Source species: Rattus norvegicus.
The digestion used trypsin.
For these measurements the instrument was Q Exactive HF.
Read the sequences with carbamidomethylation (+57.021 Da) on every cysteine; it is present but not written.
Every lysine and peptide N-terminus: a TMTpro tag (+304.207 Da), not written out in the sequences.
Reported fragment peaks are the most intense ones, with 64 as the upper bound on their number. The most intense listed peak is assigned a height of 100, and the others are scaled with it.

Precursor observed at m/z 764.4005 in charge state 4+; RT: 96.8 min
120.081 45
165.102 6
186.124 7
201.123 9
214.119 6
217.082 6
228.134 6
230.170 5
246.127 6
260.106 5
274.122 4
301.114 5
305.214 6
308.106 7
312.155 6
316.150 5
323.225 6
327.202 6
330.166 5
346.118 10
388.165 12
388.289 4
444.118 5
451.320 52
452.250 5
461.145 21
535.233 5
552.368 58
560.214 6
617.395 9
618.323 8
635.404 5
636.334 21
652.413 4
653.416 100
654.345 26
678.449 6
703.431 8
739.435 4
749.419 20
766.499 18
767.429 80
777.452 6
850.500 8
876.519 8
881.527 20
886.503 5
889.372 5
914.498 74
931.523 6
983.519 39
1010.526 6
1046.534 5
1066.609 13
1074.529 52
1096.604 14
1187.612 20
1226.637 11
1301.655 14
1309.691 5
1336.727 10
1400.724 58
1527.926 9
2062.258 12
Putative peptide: M(ox)TTLFCINVLSEVCGQDITTK (very strong)
PTMs: oxidation on M1 | Formula: C119[13C]14H222N28[15N]4O42S3 | Calculated monoisotopic mass: 3053.5733 Da | Mass error: -0.1 ppm | Bonds covered: 15 of 20 | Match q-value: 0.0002 | Protein: Protein phosphatase 2 scaffold subunit A alpha (Ppp2r1a, A0ABK0M661) | Measured neutral mass: 3053.573 Da
Ions assigned: y1 (451.320), y2 (552.368), y3 (653.416), y4 (766.499), y5 (881.527), y7 (1066.609), y8 (1226.637), b1 (452.250), b3 (654.345), b4 (767.429), b5 (914.498), b6 (1074.529), b7 (1187.612), b8 (1301.655), b9 (1400.724), y3-H2O (635.404), b3-H2O (636.334), b4-CH4SO (703.431), b4-H2O (749.419), b5-CH4SO (850.500), b6-CH4SO (1010.526), b9-CH4SO (1336.727), a4 (739.435), a5 (886.503), a6 (1046.534), int NV-CO (186.124), int LS (201.123), int NV (214.119), int SE (217.082), int IN (228.134), int CI-CO (246.127), int VC (260.106), int CI (274.122), int GQD (301.114), int FC (308.106), int LSE-H2O (312.155), int SEV (316.150), int INV (327.202), int LSE (330.166), int CGQ (346.118), int CIN (388.165), int CGQD (461.145), int FCIN (535.233), F immonium (120.081), intact tag (305.214)